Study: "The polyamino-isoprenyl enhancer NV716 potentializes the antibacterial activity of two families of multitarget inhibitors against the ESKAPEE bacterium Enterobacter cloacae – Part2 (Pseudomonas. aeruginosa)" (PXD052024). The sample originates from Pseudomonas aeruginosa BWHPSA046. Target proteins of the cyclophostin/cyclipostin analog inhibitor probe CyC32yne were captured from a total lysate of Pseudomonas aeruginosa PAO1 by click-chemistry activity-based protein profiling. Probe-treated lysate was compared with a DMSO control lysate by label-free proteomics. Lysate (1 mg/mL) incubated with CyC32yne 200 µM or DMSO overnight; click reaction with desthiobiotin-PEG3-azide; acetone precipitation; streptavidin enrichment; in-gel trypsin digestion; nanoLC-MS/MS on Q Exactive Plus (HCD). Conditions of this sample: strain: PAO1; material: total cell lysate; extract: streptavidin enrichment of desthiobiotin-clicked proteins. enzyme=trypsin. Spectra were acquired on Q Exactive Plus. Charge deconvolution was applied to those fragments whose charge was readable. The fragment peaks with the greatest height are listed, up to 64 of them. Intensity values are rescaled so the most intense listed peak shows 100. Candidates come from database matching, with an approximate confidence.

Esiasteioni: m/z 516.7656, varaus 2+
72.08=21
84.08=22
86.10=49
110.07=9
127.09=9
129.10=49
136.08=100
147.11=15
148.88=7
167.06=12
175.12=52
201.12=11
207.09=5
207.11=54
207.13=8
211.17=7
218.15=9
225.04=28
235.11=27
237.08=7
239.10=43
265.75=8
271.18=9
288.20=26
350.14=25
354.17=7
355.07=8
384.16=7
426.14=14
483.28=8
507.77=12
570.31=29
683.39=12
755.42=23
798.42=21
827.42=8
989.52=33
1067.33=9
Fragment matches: y1 +R (175.12) | y3 +K[+43.0058]H (483.28) | y4 +S (570.31) | y5 +L (683.39) | y6 +D (798.42) | b2 +YA (235.11) | b3 +D (350.14) | a2 (207.11) | parent-H2O²⁺ (507.77) | internal-LS (201.12) | Imm-L/I (86.10) | Imm-H (110.07) | Imm-Y (136.08)
Hits:
#1 YADLSK[+43.0058]HR 0.90
Calculated monoisotopic mass: 1031.5148 Da
Precursor mass error: +1.7 ppm
Cleavages seen: 5 of 7
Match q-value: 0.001
Source protein: Arginine--tRNA ligase (argS, Q9HUC8)
Residues: 442-449
Organism: Pseudomonas aeruginosa
Observed mass: 1031.517 Da
Stretches of unproven order: Y1-A2, K6-H7